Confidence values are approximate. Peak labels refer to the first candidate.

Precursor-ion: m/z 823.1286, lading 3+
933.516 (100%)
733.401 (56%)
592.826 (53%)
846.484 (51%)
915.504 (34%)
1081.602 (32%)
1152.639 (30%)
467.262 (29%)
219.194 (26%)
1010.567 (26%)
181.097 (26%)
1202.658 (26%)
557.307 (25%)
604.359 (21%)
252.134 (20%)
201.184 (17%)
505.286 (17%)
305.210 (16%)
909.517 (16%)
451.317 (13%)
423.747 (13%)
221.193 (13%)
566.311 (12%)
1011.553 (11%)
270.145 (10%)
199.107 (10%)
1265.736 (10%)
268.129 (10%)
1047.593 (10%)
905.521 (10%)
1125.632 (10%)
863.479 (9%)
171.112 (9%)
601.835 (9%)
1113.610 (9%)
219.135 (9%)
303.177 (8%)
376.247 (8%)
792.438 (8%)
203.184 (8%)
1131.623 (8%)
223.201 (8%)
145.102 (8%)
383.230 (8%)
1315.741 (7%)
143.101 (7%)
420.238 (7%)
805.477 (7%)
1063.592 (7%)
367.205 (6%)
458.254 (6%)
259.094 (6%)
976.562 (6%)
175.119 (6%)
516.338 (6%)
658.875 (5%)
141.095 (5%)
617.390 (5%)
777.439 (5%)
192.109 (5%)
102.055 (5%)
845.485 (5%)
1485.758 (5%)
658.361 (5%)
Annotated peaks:
- 219.14: y2
- 909.52: y5
- 1010.57: y6
- 1081.60: y7
- 1152.64: y8
- 1265.74: y9
- 376.25: b1
- 505.29: b2
- 604.36: b3
- 733.40: b4
- 846.48: b5
- 933.52: b6
- 1131.62: b8
- 1202.66: b9
- 1315.74: b10
- 1063.59: y7-18
- 915.50: b6-18
- 1113.61: b8-18
- 905.52: a6
- 171.11: internal-PT-28
- 181.10: internal-PT-18
- 199.11: internal-PT
- 252.13: internal-PTA-18
- 259.09: internal-EE
- 270.15: internal-PTA
- 383.23: internal-PTAL
- 792.44: internal-TK[iTRAQ8plex]EE
- 102.06: imm E
- 305.21: intact tag
Best hit: [iTRAQ8plex]-AEVELSPTALAATK[iTRAQ8plex]EELS
Confidence: 99%
Modifications: an iTRAQ 8-plex tag on the N-terminus and an iTRAQ 8-plex tag on K14
Elemental formula: C94[13C]14H183N25[15N]2O37
Theoretical neutral mass: 2466.3679 Da
Protein: FAD-binding domain-containing protein (PTTT1_LOCUS5218, A0A8J9S087)
Neutral mass: 2466.364 Da
Residues the ladder does not order: P7-T8, K14-E16, L17-S18

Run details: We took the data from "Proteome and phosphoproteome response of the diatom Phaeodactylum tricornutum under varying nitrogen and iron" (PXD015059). Biological source: Phaeodactylum tricornutum. Conditions of this sample: material: cells. The protease here was trypsin. Instrument of acquisition: LTQ Orbitrap Velos.